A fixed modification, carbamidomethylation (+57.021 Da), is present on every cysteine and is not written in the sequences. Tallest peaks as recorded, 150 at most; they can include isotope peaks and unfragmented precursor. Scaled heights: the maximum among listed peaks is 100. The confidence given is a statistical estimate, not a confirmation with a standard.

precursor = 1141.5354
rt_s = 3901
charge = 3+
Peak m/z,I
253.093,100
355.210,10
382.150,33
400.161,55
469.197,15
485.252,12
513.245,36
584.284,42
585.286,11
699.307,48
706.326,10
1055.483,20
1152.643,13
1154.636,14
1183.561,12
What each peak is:
706.326: y6
253.093: b2 +HD
400.161: b3 +F
513.245: b4 +I
584.284: b5 +A
699.307: b6 +N[Deamidated]
1055.483: b10
1183.561: b11 +K
382.150: b3-18
485.252: a4
585.286: b5+i
Proposed peptide: HDFIAN[Deamidated]GGELKPQENPNAQAIQDDLKDIDSE
Estimated confidence: fairly high
Alternatives: none
Modified residues: deamidation on N6
Calculated mass: 3421.5910 Da
Precursor error: -1.9 ppm
Matched intensity: 88%
Organism: Escherichia coli
Order taken from the database: H1-D2, G7-L10, P12-L25, K26-E31

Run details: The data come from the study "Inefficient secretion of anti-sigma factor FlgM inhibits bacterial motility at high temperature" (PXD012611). Species: Escherichia coli. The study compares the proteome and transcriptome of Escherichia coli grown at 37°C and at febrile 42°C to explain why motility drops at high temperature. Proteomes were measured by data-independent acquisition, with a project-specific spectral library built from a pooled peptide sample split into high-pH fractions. Conditions of this sample: run type: fraction series; material: cells; pool: peptides of all growth temperatures (37°C and 42°C); extract: high pH reversed-phase peptide fraction. Proteolysis: trypsin. MS instrument: Q Exactive.